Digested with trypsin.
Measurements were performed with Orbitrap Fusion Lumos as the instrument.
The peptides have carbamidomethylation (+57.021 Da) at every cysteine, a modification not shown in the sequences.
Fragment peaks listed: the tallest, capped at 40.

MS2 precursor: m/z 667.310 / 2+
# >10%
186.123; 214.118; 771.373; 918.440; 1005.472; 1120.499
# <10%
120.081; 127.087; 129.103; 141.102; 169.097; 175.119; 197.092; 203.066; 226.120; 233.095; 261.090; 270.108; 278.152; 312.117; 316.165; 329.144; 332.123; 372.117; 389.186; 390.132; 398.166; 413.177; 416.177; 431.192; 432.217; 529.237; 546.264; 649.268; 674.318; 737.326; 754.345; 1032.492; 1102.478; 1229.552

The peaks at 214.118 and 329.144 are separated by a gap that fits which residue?
A difference of 115.026 is observed; it matches aspartate (D), residue mass 115.027.

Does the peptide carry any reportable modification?
No modifications to list.

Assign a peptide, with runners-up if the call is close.
NVDSFPQNQER (prob. 0.99)

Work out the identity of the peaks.
175.119 → y1 +R
432.217 → y3 +QE
546.264 → y4 +N
674.318 → y5 +Q
771.373 → y6 +P
918.440 → y7 +F
1005.472 → y8 +S
1120.499 → y9 +D
214.118 → b2 +NV
329.144 → b3 +D
416.177 → b4 +S
529.237 → y4-NH3
754.345 → y6-NH3
197.092 → b2-NH3
312.117 → b3-NH3
398.166 → b4-H2O
186.123 → a2
203.066 → int DS
226.120 → int PQ
120.081 → imm F

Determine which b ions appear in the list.
b2, b3 and b4.

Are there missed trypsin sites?
None.

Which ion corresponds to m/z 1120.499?
The peak at m/z 1120.499 is the ion y9, which here means the last 9 residues (DSFPQNQER), charge 1+.